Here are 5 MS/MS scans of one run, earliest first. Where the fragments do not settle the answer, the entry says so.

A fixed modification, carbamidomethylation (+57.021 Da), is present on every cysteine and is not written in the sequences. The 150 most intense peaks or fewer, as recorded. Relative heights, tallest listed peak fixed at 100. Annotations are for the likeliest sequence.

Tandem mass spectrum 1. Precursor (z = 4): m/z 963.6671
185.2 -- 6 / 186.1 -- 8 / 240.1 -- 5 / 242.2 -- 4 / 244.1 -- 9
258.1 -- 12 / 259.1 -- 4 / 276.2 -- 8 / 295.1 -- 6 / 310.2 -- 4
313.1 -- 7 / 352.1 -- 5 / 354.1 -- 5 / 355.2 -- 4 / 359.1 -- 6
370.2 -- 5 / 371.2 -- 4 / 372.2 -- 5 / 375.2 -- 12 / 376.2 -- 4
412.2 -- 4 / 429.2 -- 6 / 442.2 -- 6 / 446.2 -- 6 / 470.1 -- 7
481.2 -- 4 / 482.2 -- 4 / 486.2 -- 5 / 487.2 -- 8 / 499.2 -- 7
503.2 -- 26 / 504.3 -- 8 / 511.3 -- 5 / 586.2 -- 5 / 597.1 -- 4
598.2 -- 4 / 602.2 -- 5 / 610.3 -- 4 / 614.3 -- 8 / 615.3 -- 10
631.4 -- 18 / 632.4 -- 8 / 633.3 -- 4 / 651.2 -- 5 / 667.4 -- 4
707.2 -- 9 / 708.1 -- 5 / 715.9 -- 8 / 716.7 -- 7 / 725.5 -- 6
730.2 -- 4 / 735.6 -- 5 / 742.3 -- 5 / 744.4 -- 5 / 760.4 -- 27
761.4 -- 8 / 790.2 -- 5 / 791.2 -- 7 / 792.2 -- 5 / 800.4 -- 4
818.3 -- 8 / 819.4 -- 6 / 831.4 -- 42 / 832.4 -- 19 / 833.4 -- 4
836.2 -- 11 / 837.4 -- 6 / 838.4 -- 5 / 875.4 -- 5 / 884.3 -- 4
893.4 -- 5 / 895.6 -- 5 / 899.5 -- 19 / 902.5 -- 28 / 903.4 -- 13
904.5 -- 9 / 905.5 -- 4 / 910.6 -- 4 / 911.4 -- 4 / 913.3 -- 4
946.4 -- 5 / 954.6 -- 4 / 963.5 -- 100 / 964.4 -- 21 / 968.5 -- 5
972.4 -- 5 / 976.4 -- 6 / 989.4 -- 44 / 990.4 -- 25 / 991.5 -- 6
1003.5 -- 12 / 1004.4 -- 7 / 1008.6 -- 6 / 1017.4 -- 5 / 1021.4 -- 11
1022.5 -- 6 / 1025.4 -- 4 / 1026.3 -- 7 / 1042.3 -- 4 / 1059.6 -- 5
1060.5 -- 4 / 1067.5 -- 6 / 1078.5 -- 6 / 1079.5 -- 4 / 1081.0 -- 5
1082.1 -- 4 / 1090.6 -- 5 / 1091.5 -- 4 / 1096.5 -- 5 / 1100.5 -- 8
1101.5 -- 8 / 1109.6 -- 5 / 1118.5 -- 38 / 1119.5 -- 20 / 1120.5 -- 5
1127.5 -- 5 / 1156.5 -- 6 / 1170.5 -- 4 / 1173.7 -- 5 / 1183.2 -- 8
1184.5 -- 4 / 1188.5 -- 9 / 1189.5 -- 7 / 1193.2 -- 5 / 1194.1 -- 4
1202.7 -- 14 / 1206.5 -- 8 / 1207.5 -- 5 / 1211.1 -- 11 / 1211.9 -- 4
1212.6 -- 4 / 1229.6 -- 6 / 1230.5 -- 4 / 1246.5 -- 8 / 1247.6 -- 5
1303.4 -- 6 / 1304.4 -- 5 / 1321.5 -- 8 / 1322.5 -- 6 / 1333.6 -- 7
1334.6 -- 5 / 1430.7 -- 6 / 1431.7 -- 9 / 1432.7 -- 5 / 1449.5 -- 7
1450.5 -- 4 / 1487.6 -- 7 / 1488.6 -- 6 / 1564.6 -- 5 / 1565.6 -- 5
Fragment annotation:
* 989.4 = y10
* 831.4 = y8
* 1118.5 = y11
* 902.5 = y9
* 760.4 = y7
* 503.2 = y5
* 990.4 = y10 M+1
* 1119.5 = y11 M+1
* 832.4 = y8 M+1
* 631.4 = y6
* 903.4 = y9 M+1
* 375.2 = y3
* 1003.5 = b9-H2O
* 1021.4 = b9
* 1211.1 = b22^2+
* 1431.7 = b26^2+ or b13-H2O
* 1188.5 = b11-H2O
* 1206.5 = b11
* 276.2 = y2
* 1246.5 = y12
* 614.3 = y6-NH3
* 1100.5 = y11-H2O
* 761.4 = y7 M+1
* 632.4 = y6 M+1
* 504.3 = y5 M+1
* 1321.5 = b12
* 1333.6 = y13
* 1449.5 = b13
* 1487.6 = y15
* 1229.6 = y12-NH3
* 1488.6 = y15 M+1
* 446.2 = y4
* 1322.5 = b12 M+1
* 1078.5 = b10
* 725.5 = b13^2+
* 1430.7 = y14
* 875.4 = b8-H2O
* 968.5 = b17^2+
* 893.4 = b8
* 742.3 = y7-H2O
* 1247.6 = y12 M+1
* 511.3 = b9^2+
* 1565.6 = b14 M+1
* 1564.6 = b14
* 1334.6 = y13 M+1
* 1207.5 = b11 M+1
* 310.2 = b3-H2O
* 1230.5 = y12-NH3 M+1
* 1079.5 = b10 M+1
* 1450.5 = b13 M+1
Candidate: ETPWHGQGQGQDQDQDQDQGQGPSQESAAEQGAVEK as its M+1 isotope
Reliability: highly likely, 85%
Modified residues: none
Protein: Synaptophysin-like protein 2 (SYPL2, Q5VXT5)
Position in protein: 236-271
Residues whose order the peaks leave open: E1-G8, Q15-Q17, D18-Q21, E35-K36

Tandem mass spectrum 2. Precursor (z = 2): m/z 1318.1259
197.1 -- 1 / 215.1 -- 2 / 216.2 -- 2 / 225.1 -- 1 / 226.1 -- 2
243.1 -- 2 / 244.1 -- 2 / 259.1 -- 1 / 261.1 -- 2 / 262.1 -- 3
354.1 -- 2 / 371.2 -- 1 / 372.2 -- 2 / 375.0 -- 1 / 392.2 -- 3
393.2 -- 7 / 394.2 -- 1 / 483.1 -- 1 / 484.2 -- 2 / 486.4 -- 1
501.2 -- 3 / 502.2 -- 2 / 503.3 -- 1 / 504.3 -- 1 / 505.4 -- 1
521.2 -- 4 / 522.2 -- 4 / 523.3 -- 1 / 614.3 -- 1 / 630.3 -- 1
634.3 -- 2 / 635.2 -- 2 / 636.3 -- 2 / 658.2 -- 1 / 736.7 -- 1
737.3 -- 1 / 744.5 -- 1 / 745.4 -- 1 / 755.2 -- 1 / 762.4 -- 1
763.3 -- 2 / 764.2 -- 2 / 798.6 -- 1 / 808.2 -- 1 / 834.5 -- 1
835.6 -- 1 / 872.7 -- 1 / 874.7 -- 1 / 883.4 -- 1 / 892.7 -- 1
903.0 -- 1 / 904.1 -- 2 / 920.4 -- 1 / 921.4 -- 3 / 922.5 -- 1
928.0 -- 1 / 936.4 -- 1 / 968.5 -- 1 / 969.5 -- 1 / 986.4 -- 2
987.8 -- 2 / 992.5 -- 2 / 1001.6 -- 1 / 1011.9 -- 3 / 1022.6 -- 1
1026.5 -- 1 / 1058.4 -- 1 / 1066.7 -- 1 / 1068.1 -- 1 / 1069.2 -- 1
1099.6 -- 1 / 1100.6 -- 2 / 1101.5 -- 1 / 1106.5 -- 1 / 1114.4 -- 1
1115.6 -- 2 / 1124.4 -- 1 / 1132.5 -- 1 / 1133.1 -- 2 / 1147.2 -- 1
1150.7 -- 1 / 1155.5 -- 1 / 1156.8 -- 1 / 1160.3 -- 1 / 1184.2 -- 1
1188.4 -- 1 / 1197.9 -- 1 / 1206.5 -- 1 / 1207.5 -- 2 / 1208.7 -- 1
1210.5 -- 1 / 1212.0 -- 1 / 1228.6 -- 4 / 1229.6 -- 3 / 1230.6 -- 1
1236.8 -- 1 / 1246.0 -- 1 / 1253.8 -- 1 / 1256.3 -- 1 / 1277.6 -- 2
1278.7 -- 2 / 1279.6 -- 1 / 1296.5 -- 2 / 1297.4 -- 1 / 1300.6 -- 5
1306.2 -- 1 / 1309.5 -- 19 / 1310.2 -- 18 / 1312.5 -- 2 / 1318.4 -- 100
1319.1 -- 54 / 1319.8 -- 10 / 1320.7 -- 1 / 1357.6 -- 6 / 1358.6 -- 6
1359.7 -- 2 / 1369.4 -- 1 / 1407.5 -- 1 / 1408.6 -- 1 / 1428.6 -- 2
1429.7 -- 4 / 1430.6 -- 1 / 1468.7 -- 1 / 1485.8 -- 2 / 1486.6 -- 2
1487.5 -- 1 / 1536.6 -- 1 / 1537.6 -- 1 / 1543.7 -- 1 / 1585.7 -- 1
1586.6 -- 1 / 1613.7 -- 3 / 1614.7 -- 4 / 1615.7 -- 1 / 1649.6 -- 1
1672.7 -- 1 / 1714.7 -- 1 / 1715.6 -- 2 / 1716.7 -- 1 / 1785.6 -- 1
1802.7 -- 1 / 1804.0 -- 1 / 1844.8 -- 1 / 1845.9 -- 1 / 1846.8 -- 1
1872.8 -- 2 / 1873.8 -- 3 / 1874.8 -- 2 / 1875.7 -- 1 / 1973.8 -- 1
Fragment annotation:
* 1309.5 = p-H2O^2+
* 1357.6 = b11
* 1358.6 = b11 M+1
* 521.2 = y4
* 1228.6 = b10
* 392.2 = y3
* 921.4 = y8
* 501.2 = b4
* 1229.6 = b10 M+1
* 1873.8 = b18 M+1
* 1613.7 = b15
* 243.1 = b2
* 261.1 = y2
* 354.1 = b3-H2O
* 986.4 = b8
* 634.3 = y5
* 1207.5 = y12
* 1428.6 = b12
* 1872.8 = b18
* 372.2 = b3
* 1486.6 = b13 M+1
* 1485.8 = b13
* 1278.7 = y13
* 226.1 = b2-NH3
* 215.1 = a2
* 763.3 = y6
* 745.4 = y6-H2O
* 968.5 = b8-H2O
* 1208.7 = y12 M+1
* 1279.6 = y13 M+1
* 834.5 = y7
* 1099.6 = b9
* 922.5 = y8 M+1
* 1714.7 = b16
* 1022.6 = y9
* 1536.6 = y15
* 1150.7 = y11
* 483.1 = b4-H2O
* 1468.7 = b13-NH3
* 614.3 = b5
* 225.1 = b2-H2O
* 1537.6 = y15 M+1
* 1210.5 = b10-H2O
Candidate: ELEEISERLEEAGGATSAQ[Deamidated]IEMNK
Reliability: highly likely, 90%
Could also be: ELEEISERLEEAGGATSAQIEMN[Deamidated]K (less likely, 5%)
Positional isomers that this scan does not fully resolve.
Modified residues: deamidation on Q19
Error: +1.6 ppm
Residues whose order the peaks leave open: E1-L2, S6-R8, G14-A15, N23-K24

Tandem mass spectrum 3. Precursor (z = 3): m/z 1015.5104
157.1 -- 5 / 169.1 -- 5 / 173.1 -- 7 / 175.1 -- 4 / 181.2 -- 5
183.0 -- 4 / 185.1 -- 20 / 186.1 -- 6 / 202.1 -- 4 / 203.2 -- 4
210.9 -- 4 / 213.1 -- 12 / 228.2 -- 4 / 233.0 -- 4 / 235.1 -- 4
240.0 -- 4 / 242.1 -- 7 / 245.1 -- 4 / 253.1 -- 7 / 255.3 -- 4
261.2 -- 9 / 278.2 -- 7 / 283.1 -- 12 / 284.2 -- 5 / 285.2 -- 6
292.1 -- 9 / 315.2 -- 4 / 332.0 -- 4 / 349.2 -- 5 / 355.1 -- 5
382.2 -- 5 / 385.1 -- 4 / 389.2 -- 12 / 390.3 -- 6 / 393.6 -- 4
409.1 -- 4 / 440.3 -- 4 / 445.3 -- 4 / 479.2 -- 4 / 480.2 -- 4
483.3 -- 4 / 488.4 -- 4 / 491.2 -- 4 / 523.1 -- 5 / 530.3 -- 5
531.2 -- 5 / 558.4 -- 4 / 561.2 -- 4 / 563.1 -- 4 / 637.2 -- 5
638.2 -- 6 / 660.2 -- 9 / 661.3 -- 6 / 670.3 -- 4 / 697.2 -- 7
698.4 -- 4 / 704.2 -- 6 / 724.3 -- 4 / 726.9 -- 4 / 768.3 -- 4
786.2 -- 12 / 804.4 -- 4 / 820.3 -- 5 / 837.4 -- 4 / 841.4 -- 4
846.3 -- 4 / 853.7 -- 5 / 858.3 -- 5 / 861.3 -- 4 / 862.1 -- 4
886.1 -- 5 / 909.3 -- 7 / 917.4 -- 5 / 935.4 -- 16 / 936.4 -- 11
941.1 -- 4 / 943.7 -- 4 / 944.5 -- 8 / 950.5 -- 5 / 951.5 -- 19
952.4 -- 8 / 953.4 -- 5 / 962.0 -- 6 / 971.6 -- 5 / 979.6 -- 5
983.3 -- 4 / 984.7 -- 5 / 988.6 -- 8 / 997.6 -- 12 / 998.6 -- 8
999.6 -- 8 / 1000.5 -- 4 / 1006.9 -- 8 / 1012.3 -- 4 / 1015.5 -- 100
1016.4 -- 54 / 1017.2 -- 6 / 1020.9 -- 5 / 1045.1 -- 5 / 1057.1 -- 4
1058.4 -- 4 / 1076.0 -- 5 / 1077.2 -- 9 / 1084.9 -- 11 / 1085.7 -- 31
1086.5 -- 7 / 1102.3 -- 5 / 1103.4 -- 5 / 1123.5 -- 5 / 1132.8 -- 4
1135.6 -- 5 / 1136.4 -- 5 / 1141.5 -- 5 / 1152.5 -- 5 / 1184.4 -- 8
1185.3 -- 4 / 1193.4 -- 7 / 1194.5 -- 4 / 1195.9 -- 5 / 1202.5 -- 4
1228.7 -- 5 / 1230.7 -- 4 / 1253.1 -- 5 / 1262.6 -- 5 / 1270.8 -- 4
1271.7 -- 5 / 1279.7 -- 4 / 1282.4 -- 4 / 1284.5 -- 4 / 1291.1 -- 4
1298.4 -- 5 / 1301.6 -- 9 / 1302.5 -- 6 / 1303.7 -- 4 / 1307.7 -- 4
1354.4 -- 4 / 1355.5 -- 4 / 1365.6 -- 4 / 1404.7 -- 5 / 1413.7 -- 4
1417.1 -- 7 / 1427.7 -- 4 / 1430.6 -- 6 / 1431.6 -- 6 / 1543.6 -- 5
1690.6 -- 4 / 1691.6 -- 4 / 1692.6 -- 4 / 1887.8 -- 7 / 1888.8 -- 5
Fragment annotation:
* 1085.7 = y19^2+
* 185.1 = a2
* 935.4 = y16-H2O^2+
* 213.1 = b2
* 660.2 = y5 or b6
* 988.6 = y8
* 1887.8 = y16
* 523.1 = y4
* 1888.8 = y16 M+1
* 561.2 = b5
* 409.1 = y3
* 846.3 = y14^2+
* 1284.5 = y11-H2O
Candidate: VIYQGVNTPGQPVFLEGQQ[Deamidated]QSLHNKDF
Reliability: less likely, 35%
Could also be: VIYQGVNTPGQPVFLEGQ[Deamidated]QQSLHNKDF (less likely, 25%); VIYQGVN[Deamidated]TPGQPVFLEGQQQSLHNKDF (less likely, 5%)
Positional isomers that this scan does not fully resolve.

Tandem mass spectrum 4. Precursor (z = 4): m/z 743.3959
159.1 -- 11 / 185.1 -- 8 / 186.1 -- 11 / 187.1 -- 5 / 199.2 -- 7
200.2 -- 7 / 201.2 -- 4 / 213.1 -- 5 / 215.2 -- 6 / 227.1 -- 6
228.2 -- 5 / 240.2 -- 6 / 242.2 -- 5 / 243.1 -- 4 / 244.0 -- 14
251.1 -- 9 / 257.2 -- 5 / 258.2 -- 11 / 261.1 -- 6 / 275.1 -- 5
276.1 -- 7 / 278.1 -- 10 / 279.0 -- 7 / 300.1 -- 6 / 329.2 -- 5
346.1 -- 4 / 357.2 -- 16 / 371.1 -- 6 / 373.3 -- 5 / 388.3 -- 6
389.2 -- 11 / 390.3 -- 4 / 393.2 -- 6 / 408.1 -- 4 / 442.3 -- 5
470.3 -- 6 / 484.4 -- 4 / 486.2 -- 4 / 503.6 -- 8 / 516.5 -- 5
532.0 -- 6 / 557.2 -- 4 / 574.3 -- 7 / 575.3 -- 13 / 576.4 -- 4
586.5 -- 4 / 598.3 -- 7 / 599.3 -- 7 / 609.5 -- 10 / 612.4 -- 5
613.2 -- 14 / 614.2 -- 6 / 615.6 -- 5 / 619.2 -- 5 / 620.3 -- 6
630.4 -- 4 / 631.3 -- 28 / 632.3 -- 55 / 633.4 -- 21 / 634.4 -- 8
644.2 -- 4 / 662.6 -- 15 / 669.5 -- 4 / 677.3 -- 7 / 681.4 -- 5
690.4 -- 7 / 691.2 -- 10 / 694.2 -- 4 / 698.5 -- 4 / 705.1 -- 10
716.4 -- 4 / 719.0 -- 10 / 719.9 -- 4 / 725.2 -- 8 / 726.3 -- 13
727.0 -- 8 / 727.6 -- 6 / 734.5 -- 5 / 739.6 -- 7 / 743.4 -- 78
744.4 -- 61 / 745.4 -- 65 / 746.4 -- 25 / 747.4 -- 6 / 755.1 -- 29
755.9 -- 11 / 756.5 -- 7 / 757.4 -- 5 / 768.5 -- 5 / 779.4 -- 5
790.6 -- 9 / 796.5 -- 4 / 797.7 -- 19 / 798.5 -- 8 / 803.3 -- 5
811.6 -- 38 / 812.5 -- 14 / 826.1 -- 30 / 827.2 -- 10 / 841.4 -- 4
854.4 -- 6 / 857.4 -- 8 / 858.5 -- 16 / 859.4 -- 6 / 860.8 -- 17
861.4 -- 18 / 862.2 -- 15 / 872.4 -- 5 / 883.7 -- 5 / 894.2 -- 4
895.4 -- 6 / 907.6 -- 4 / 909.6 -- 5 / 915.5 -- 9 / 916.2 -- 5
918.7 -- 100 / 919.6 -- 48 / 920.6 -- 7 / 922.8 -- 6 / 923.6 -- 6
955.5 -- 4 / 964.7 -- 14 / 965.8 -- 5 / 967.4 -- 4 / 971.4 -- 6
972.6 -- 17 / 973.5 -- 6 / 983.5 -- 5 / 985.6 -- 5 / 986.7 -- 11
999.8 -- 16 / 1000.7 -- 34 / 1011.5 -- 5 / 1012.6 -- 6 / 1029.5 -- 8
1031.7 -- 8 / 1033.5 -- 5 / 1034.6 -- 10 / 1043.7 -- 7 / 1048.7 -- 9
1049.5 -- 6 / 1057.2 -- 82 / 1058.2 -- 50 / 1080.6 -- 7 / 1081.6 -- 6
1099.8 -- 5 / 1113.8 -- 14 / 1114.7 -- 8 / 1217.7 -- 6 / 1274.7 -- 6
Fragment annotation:
* 918.7 = b17^2+
* 1057.2 = b19^2+
* 745.4 = y6
* 632.3 = y5
* 811.6 = b15^2+
* 755.1 = b14^2+
* 631.3 = y16^3+
* 746.4 = y6 M+1
* 633.4 = y5 M+1
* 861.4 = b16^2+ or b23^3+
* 972.6 = y8
* 858.5 = y7
* 1113.8 = b20^2+
* 726.3 = b13^2+
* 575.3 = y4
* 389.2 = y3
* 159.1 = imm W
* 258.2 = y2-H2O
* 186.1 = b2
* 609.5 = b11^2+
* 705.1 = b19^3+
* 1080.6 = b10
* 276.1 = y2
* 859.4 = y7 M+1
* 854.4 = b8
* 1217.7 = b11
* 973.5 = y8 M+1
* 1081.6 = b10 M+1
* 620.3 = b6
* 967.4 = b9
* 576.4 = y4 M+1
Candidate: GKPEAHFSLIHYAGIVDYNIIGWLQ[Deamidated]K
Reliability: almost certain, 98%
Modified residues: deamidation on Q25
Error: +3.5 ppm
Protein: Myosin-7 (MYH7, P12883)
Position in protein: 571-596
Residues whose order the peaks leave open: G1-K2, P3-H6, F7-S8, Y12-A13, V16-D17, Q25-K26

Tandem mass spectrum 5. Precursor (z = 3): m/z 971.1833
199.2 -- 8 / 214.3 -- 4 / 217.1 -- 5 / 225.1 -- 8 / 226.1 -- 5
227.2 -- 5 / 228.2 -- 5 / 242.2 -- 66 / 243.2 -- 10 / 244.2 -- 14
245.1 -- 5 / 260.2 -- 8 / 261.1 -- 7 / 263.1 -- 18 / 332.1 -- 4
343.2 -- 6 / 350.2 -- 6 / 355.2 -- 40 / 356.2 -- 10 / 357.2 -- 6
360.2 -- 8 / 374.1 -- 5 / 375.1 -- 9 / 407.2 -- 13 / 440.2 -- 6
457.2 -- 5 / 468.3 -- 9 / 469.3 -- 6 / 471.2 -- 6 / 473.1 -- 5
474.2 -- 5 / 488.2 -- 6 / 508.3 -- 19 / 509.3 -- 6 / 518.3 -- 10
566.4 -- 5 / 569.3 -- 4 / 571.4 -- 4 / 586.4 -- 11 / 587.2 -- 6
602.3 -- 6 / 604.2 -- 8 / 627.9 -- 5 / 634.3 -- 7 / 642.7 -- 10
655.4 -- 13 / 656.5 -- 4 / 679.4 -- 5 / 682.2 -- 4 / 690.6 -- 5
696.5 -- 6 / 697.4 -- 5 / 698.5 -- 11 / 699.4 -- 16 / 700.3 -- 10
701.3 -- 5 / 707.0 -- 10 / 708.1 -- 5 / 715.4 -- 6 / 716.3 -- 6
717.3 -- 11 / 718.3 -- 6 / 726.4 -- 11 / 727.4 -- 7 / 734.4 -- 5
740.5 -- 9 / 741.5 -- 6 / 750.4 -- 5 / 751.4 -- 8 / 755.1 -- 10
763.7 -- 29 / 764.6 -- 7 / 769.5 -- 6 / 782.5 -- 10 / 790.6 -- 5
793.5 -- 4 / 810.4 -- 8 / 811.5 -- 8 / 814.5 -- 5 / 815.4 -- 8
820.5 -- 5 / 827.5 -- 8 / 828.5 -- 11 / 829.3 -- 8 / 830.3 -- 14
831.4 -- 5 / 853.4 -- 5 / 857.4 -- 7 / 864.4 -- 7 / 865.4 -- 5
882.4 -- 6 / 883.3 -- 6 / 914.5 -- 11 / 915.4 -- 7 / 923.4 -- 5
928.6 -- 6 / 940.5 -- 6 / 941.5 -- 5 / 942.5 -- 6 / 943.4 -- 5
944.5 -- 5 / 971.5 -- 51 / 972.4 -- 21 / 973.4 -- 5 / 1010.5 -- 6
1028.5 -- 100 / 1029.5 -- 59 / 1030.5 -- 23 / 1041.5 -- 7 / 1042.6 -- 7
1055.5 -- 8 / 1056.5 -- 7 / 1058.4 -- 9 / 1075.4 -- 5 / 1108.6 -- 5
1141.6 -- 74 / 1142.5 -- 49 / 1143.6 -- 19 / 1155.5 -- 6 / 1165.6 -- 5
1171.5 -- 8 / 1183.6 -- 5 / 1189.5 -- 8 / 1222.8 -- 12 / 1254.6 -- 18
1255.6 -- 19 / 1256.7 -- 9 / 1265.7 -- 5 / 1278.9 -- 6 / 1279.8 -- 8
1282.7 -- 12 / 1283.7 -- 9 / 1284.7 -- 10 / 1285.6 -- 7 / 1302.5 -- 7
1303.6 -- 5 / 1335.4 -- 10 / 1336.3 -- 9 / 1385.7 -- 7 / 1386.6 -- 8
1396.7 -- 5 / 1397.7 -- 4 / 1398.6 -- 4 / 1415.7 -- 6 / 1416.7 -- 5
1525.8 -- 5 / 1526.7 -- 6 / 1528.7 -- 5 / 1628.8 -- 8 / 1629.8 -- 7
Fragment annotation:
* 1028.5 = y10
* 1141.6 = y11
* 242.2 = b2
* 1029.5 = y10 M+1
* 1142.5 = y11 M+1
* 355.2 = b3
* 763.7 = b13^2+
* 508.3 = y4
* 1254.6 = y12
* 699.4 = b12^2+
* 407.2 = y3
* 655.4 = y5
* 1282.7 = b11
* 726.4 = y6
* 914.5 = y8
* 1335.4 = y24^2+
* 356.2 = b3 M+1
* 1283.7 = b11 M+1
* 468.3 = b4
* 260.2 = y2
* 827.5 = b7
* 1055.5 = b9
* 225.1 = b2-NH3
* 1628.8 = y15
* 1386.6 = y13 M+1
* 1385.7 = y13
* 1629.8 = y15 M+1
* 915.4 = y8 M+1
* 857.4 = y7
* 509.3 = y4 M+1
* 1010.5 = y10-H2O
* 940.5 = b8
* 928.6 = y17^2+
* 696.5 = b6
* 1396.7 = b12
* 679.4 = b6-NH3
* 1183.6 = b10
* 1525.8 = b13
* 1265.7 = b11-NH3
* 923.4 = b8-NH3
* 1397.7 = b12 M+1
* 656.5 = y5 M+1
Candidate: IQLINNMLDKVNEMIIGGGMAFTFLK as its M+1 isotope
Reliability: less likely, 30%
Could also be: IQLIN[Deamidated]NMLDKVNEMIIGGGMAFTFLK (less likely, 20%); IQLINNMLDKVN[Deamidated]EMIIGGGMAFTFLK (less likely, 20%); IQLINN[Deamidated]MLDKVNEMIIGGGMAFTFLK (less likely, 10%)
Protein: Phosphoglycerate kinase 1 (PGK1, P00558)
Position in protein: 221-246

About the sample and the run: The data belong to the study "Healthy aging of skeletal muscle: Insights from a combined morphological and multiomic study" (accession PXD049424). The specimen is from Homo sapiens. Protease: trypsin. These are HCD spectra acquired on Orbitrap Fusion Lumos. Fragments were measured at unit resolution, so match them within 0.5 m/z.